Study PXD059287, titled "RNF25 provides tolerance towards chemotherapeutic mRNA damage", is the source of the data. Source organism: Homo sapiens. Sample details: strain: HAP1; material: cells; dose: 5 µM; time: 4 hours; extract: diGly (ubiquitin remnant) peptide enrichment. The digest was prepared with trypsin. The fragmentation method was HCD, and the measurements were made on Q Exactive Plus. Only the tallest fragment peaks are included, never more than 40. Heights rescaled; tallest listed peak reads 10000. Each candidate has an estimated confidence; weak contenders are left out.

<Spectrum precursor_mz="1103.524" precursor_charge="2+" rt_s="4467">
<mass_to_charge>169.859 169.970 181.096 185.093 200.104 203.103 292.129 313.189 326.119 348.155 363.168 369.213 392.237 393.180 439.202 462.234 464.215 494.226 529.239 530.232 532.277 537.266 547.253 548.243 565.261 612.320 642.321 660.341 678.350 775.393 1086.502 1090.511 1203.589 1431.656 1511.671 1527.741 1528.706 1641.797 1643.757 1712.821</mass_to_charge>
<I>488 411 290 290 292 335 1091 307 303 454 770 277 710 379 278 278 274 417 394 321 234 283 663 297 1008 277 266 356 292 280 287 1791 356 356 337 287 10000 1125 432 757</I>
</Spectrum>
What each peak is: y3 +PNR[+6.0201] at 392.24 | y5 +GY at 612.32 | y9 at 1090.51 | y10 +L at 1203.59 | y12 +PC[+125.0477] at 1528.71 | y13 +L at 1641.80 | y14 +A at 1712.82 | b2 +TT at 203.10 | b4 +YQ at 494.23 | b5 +A at 565.26 | b6 +L at 678.35 | b7 +P at 775.39 | b12 at 1431.66 | y12-NH3 at 1511.67 | b2-H2O at 185.09 | b3-H2O at 348.16 | b5-H2O at 547.25 | b5-NH3 at 548.24 | b6-H2O at 660.34 | a5 at 537.27 | int QA at 200.10 | int YQ at 292.13 | int QAL at 313.19 | int PC[+125.0477] at 326.12 | int YQA at 363.17 | int TYQ at 393.18 | int LPC[+125.0477] at 439.20 | int TYQA at 464.22
Top candidate: TTYQALPC[+125.0477]LPSMYGYPNR[+6.0201]
Confidence: 0.90
From protein: Coatomer subunit alpha (COPA, P53621) | Position in protein: 968-985 | Species: Homo sapiens | Neutral mass: 2205.033 Da